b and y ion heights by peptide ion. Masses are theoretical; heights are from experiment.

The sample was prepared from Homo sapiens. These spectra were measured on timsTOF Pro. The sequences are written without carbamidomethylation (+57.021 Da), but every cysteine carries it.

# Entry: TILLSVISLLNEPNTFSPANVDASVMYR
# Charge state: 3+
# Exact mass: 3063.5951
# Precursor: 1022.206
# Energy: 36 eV
m/z (Th),I,annotation
328.223,83,b3
441.307,79,b4
627.408,46,b6
655.314,100,y12++
726.360,44,y6
740.492,65,b7
827.524,30,b8
841.387,63,y7
884.920,39,y16++
940.456,19,y8
1053.692,60,b10
1063.005,58,y19++
1222.589,38,y11
1296.777,34,b12
1557.737,55,y14

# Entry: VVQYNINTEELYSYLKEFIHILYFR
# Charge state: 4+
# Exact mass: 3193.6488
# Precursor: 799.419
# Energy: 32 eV
m/z (Th),I,annotation
327.203,47,b3
821.461,35,y12++
864.977,17,y13++
961.562,38,y7
1239.639,100,y19++

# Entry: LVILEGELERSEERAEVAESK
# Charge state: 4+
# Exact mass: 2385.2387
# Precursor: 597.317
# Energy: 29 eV
m/z (Th),I,annotation
234.145,58,y2
363.187,100,y3
434.225,56,y4
445.241,54,y8++
509.762,64,y9++
533.293,28,y5
617.799,50,y11++
733.373,31,y7
760.371,44,y13++
816.913,58,y14++
909.945,30,y16++
974.466,19,y17++
1031.008,72,y18++

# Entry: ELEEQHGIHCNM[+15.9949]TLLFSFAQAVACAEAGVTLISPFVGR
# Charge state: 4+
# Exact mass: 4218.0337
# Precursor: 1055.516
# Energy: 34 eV
m/z (Th),I,annotation
575.330,89,y5
662.362,59,y6
775.446,50,y7
984.951,100,b16++
989.578,55,y9

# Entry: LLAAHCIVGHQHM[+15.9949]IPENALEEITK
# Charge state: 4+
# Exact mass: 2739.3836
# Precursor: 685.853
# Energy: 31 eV
m/z (Th),I,annotation
248.160,31,y2
361.245,48,y3
369.250,61,b4
402.229,51,y7++
459.251,60,y8++
490.287,18,y4
506.309,33,b5
523.772,48,y9++
536.790,27,b10++
572.298,58,y10++
600.819,48,b11++
619.330,100,y5
666.339,35,b6
669.348,54,b12++
732.414,64,y6
742.866,100,b13++
779.423,40,b7
799.408,66,b14++
803.451,25,y7
834.917,50,y14++
878.492,19,b8
912.456,45,b16++
917.494,49,y8
931.957,44,y16++
935.513,21,b9
969.477,23,b17++
1004.996,73,b18++
1046.536,20,y9
1143.589,52,y10